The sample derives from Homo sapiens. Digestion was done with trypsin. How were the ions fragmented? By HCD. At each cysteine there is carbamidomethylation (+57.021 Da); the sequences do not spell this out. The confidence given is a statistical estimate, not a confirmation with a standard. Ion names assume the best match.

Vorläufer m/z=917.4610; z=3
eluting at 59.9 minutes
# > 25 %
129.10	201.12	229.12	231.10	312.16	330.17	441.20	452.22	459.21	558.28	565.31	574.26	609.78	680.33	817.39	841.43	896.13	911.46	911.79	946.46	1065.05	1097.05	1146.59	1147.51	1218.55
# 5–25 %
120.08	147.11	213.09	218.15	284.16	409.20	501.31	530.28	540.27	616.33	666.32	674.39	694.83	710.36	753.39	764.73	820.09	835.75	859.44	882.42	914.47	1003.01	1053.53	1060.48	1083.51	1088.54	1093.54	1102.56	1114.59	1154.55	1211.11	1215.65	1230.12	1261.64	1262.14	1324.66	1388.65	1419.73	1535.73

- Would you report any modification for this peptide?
  Yes, as follows: oxidation on M23.

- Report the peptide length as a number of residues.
  It contains 25 residues.

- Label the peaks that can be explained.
  Imm-F: 120.08
y1-18: 129.10
y1: 147.11
a2: 201.12
internal TE-18: 213.09
y2: 218.15
b2: 229.12
internal TE: 231.10
b3-18: 312.16
b3: 330.17
y7^2: 409.20
b4-18: 441.20
y4: 452.22
b4: 459.21
y5-64: 501.31
a5: 530.28
b5-18: 540.27
b5: 558.28
y5: 565.31
y10^2: 574.26
y11^2: 609.78
y6-64: 616.33
y12^2: 666.32
y6: 680.33
y13^2: 694.83
y7-64: 753.39
y7: 817.39
b8-18: 841.43
b8: 859.44
y16^2: 882.42
prec-64^3: 896.13
prec-18^3: 911.46
prec-17^3: 911.79
y18^2: 1003.01
y19^2: 1053.53
y9: 1060.48
y20-64^2: 1065.05
y10-64: 1083.51
y20-17^2: 1088.54
b20^2: 1093.54
y20^2: 1097.05
b10: 1102.56
y21-64^2: 1114.59
y21^2: 1146.59
y10: 1147.51
y11-64: 1154.55
y22^2: 1211.11
b11: 1215.65
y11: 1218.55
y13: 1388.65
b13: 1419.73
y14: 1535.73

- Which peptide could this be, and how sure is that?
  DLTEVSTLKDLFGLASNEHDLSM(+15.99)AK (0.99)

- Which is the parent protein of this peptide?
  DCC-interacting protein 13-beta (APPL2, Q8NEU8), residues 122 to 146.

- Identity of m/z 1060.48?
  m/z 1060.48: y9, the last 9 residues (NEHDLSMAK), charge 1+.

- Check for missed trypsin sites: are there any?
  Yes: after K9 (1 in all).